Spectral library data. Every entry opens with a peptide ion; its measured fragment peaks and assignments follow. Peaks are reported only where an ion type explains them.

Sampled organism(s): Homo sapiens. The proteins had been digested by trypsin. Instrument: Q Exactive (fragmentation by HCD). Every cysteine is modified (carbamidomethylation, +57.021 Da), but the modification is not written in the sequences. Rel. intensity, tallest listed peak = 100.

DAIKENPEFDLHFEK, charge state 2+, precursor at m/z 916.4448
110.07, 22.8 [imm H] | 129.10, 100.0 [y1-H2O] | 147.11, 11.4 [y1] | 159.08, 4.8 [a2] | 187.07, 20.8 [b2] |
242.19, 12.0 [int(IK)] | 258.15, 9.4 [y2-H2O] | 272.16, 5.9 [a3] | 276.16, 9.4 [y2] | 285.13, 7.0 [int(HF)] |
300.15, 16.2 [b3] | 372.19, 10.0 [int(KEN)] | 423.22, 32.6 [y3] | 539.28, 20.0 [b5-H2O] | 557.29, 36.7 [b5] |
560.28, 31.6 [y4] | 654.31, 4.8 [b6-NH3] | 671.33, 30.6 [b6] | 673.37, 30.4 [y5] | 705.34, 10.8 [b12^2+] |
739.34, 12.2 [int(PEFDLH)] | 757.86, 4.9 [y12-H2O^2+] | 766.87, 38.0 [y12^2+] | 778.88, 5.7 [b13^2+] | 788.39, 13.9 [y6] |
823.41, 7.4 [y13^2+] | 843.39, 9.5 [b14^2+] | 858.93, 5.1 [y14^2+] | 907.44, 9.7 [precursor-H2O^2+] | 907.93, 19.6 [precursor-NH3^2+] |
935.46, 15.4 [y7] | 1046.49, 8.4 [y8-H2O] | 1064.50, 7.1 [y8] | 1143.54, 15.5 [y9-H2O] | 1159.52, 12.4 [b10] |
1161.55, 99.3 [y9] | 1257.59, 11.8 [y10-H2O] | 1258.56, 12.7 [y10-NH3] | 1272.61, 12.5 [b11] | 1275.60, 53.1 [y10] |
1386.63, 14.7 [y11-H2O] | 1404.64, 53.8 [y11] | 1409.67, 9.8 [b12] | 1532.73, 21.1 [y12]
Reliability: secure

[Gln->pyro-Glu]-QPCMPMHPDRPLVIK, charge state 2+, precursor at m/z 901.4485
110.07, 13.7 [imm H] | 129.10, 15.0 [y1-H2O] | 130.09, 6.2 [y1-NH3] | 133.04, 4.1 [imm C(cam)] | 147.11, 13.0 [y1] |
260.20, 10.4 [y2] | 310.21, 2.9 [int(PLV)] | 366.16, 5.5 [int(PMH)] | 369.12, 68.2 [b3] | 472.17, 4.2 [a4] |
500.16, 25.0 [b4] | 537.82, 9.3 [y9^2+] | 569.40, 6.1 [y5] | 579.32, 4.2 [int(PDRPL)] | 597.21, 23.3 [b5] |
617.25, 5.9 [b10^2+] | 651.87, 20.6 [y11^2+] | 665.78, 2.9 [b11^2+] | 678.39, 6.1 [int(PDRPLV)] | 717.39, 3.6 [y12^2+] |
722.32, 29.5 [b12^2+] | 725.50, 18.4 [y6] | 728.25, 3.4 [b6] | 771.85, 45.9 [b13^2+] | 797.40, 5.6 [y13^2+] |
828.39, 25.3 [b14^2+] | 837.32, 26.0 [a7] | 840.52, 3.8 [y7] | 865.31, 37.6 [b7] | 892.44, 8.2 [precursor-H2O^2+] |
919.57, 3.0 [y8-H2O] | 920.56, 4.9 [y8-NH3] | 937.58, 100.0 [y8] | 1074.64, 28.0 [y9] | 1077.39, 11.9 [b9] |
1205.68, 8.3 [y10] | 1233.49, 8.3 [b10] | 1302.73, 42.4 [y11] | 1443.62, 5.1 [b12] | 1514.70, 4.3 [a13] |
1542.70, 10.4 [b13] | 1655.79, 3.3 [b14]
Reliability: secure

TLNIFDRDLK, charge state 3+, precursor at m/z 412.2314
120.08, 5.9 [imm F] | 129.10, 14.7 [y1-H2O] | 130.09, 10.2 [y1-NH3] | 147.11, 18.0 [y1] | 187.14, 100.0 [a2] |
197.13, 1.4 [b2-H2O] | 200.14, 43.5 [int(LN-CO)] | 215.14, 8.9 [b2] | 228.13, 13.4 [int(LN)] | 242.19, 3.3 [y2-H2O] |
243.17, 1.3 [y2-NH3] | 260.20, 25.9 [y2] | 272.13, 3.0 [int(DR)] | 312.15, 1.0 [b3-NH3] | 329.18, 1.6 [b3] |
397.21, 4.0 [y6^2+] | 419.20, 1.3 [int(FDR)] | 453.75, 3.8 [y7^2+] | 502.26, 2.3 [y8-NH3^2+] | 510.78, 7.0 [y8^2+] |
531.32, 6.9 [y4] | 534.23, 7.7 [int(FDRD)] | 567.32, 1.9 [y9^2+] | 628.34, 2.1 [y5-H2O] | 629.32, 1.4 [y5-NH3] |
646.35, 9.6 [y5] | 775.41, 7.2 [y6-H2O] | 793.42, 48.2 [y6] | 906.50, 5.6 [y7] | 1020.55, 1.8 [y8]
Reliability: secure

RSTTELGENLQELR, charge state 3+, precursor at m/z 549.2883
101.07, 4.1 [imm Q] | 102.06, 20.9 [imm E] | 158.09, 4.7 [y1-NH3] | 159.08, 4.7 [int(GE-CO)] | 171.11, 3.9 [int(LG)] |
175.12, 25.2 [y1] | 187.07, 15.9 [int(GE)] | 288.20, 26.3 [y2] | 301.11, 5.7 [int(GEN)] | 414.20, 3.8 [int(LGEN)] |
417.24, 25.0 [y3] | 428.22, 7.9 [b4-H2O] | 446.23, 11.2 [b4] | 527.29, 7.3 [y4-H2O] | 528.28, 11.4 [y4-NH3] |
545.30, 56.7 [y4] | 547.28, 14.1 [a5] | 551.28, 3.7 [b10^2+] | 575.28, 100.0 [b5] | 658.39, 25.7 [y5] |
660.37, 9.9 [a6] | 670.35, 3.7 [b6-H2O] | 688.36, 28.9 [b6] | 717.39, 5.8 [a7] | 727.37, 3.8 [b7-H2O] |
745.38, 34.8 [b7] | 755.40, 9.8 [y6-NH3] | 772.43, 36.9 [y6] | 846.43, 9.1 [a8] | 874.42, 28.1 [b8] |
884.45, 6.2 [y7-NH3] | 901.47, 9.0 [y7] | 941.47, 19.7 [y8-NH3] | 958.49, 26.7 [y8] | 960.47, 5.8 [a9] |
971.44, 3.6 [b9-NH3] | 988.47, 29.2 [b9]
Reliability: secure